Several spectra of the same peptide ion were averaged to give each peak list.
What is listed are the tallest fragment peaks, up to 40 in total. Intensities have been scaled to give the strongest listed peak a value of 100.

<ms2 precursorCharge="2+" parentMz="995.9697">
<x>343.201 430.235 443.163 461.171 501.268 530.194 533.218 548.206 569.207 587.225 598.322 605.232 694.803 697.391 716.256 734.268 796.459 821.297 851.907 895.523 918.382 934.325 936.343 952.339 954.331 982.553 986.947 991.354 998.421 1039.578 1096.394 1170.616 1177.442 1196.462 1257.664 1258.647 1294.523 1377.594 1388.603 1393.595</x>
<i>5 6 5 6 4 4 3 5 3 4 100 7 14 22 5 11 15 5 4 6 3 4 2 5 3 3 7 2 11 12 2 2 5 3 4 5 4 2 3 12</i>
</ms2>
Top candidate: GC(+57.02)ATASGESMGSVVVPASPAR
Match confidence: 99%
Monoisotopic mass: 1989.9248 Da
Explained intensity: 82%
Order not shown by the fragments: G1-A3, T4-A5, P19-R21
Explained peaks:
598.322: y6
697.391: y7
796.459: y8
1393.595: b15
1039.578: y11
734.268: b8
986.947: parent-H2O 2+
605.232: b7
461.171: b5
895.523: y9
430.235: y4
821.297: b9
443.163: b5-H2O
548.206: b6
343.201: y3
716.256: b8-H2O
1177.442: b13-H2O
952.339: b10
501.268: y5
851.907: y18 2+
530.194: b6-H2O
934.325: b10-H2O
1294.523: b14
982.553: y10
1096.394: b12
1170.616: y12
991.354: b11-H2O

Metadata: Sample: Zea mays. Fragmentation technique: CID.